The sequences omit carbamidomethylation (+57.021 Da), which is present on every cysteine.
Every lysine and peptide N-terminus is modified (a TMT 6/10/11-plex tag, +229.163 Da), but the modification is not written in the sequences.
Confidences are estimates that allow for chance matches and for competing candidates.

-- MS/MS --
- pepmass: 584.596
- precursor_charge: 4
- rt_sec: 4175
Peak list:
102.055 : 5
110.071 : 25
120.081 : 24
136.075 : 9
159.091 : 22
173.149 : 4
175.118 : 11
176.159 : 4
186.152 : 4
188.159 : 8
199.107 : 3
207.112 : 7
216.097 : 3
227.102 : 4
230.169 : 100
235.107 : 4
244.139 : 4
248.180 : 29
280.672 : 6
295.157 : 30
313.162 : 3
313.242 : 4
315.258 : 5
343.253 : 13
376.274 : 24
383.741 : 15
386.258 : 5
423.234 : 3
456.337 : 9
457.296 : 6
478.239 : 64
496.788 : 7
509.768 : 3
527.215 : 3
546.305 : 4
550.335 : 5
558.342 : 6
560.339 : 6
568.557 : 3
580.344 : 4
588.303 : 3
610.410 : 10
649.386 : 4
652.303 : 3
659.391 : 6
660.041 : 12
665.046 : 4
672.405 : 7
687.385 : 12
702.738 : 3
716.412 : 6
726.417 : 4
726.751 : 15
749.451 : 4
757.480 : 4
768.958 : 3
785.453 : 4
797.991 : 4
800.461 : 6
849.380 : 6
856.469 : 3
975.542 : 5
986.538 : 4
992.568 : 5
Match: LNTELWKPESFRK, probability 0.99
Modifications: only the fixed ones; Intensity explained: 46%; Cleavages seen: 9 of 12; Source protein: Lysine-specific demethylase 3A (Kdm3a, Q6PCM1); Position in protein: 985-997; Organism: Mus musculus; Residues whose order the peaks leave open: P8-E9, S10-R12
Identified fragments: 230.17 tag ion, 376.27 y1, 120.08 imm. F, 159.09 imm. W, 383.74 y4++, 343.25 b1, 687.39 b4, 496.79 y6++, 672.41 b7++, 457.30 b2, 800.46 b5, 659.39 a4, 558.34 b3, 992.57 y6, 550.34 y9+++, 315.26 a1, 102.06 imm. E, 975.54 y6-NH3, 665.05 y12+++, 785.45 b9++, 580.34 precursor-NH3++++, 749.45 y4-NH3, 986.54 b6

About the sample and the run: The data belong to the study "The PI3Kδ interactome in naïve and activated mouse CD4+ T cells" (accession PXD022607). Organism of origin: Mus musculus. The sample: material: CD4+ T cell blasts; extract: streptavidin affinity purification; mixed: p110δ-AviTag vs control pull-down, unstimulated vs TCR-stimulated. Digestion was done with trypsin. The measurements used Q Exactive Plus as the mass spectrometer and HCD for fragmentation.